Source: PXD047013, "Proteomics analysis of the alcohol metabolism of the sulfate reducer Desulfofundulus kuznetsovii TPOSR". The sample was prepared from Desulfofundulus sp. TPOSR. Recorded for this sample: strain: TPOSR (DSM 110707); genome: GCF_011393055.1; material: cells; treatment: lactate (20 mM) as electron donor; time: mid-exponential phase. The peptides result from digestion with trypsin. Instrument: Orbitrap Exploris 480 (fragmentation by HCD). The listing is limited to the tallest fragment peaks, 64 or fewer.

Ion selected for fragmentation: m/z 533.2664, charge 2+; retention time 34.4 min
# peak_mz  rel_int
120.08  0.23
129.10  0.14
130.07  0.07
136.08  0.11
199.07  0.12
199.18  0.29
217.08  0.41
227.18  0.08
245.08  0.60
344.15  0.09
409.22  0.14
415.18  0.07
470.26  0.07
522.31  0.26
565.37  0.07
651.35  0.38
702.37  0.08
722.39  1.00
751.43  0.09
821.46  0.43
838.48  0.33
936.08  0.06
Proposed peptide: N[Deamidated]EVAEIFSR
Confidence: 98%
Mods: deamidation on N1
Formula: C46H72N12O17
Mass error: +4.1 ppm
Cleavages seen: 5 of 8
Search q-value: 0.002
Order not shown by the fragments: N1-E2, F7-R9
Annotated peaks:
120.08 → immonium F
217.08 → a2
245.08 → b2
344.15 → b3
409.22 → y3
415.18 → b4
522.31 → y4
651.35 → y5
722.39 → y6
821.46 → y7